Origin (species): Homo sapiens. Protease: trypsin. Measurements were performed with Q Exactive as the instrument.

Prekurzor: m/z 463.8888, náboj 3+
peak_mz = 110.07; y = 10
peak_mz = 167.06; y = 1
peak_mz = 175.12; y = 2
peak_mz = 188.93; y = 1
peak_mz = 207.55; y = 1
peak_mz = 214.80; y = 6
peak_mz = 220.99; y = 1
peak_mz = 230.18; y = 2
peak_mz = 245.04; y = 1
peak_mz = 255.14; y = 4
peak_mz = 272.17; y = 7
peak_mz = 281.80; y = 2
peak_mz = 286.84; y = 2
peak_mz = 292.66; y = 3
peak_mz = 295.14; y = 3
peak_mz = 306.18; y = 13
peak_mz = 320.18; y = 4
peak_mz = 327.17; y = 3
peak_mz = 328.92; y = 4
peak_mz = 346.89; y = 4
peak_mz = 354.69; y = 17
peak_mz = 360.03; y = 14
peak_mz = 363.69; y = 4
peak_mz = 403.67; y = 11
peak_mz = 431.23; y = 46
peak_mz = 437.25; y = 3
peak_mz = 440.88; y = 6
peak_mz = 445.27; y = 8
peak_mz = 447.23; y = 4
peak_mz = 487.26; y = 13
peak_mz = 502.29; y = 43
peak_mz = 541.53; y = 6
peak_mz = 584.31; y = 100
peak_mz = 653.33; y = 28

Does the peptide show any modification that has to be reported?
Yes. To be listed: a TMT 6/10/11-plex tag on the N-terminus and phosphorylation on S5.

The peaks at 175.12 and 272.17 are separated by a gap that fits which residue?
Taking the difference yields 97.05, in agreement with proline (P), residue mass 97.05.

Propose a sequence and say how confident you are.
[+229.1629]-TNGHS[+79.9663]PSQPR
Confidence in the match: confident

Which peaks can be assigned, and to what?
ion	m/z
H immonium	110.07
y(1)	175.12
y(2)-NH3	255.14
y(2)	272.17
y(5)²⁺	292.66
b(4)²⁺	320.18
y(6)-H3PO4²⁺	327.17
b(5)-H3PO4²⁺	354.69
b(5)²⁺	403.67
precursor-H3PO4³⁺	431.23
b(2)	445.27
y(4)	487.26
b(3)	502.29
y(5)	584.31
y(6)-H3PO4	653.33

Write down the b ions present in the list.
b2, b3, b4 and b5.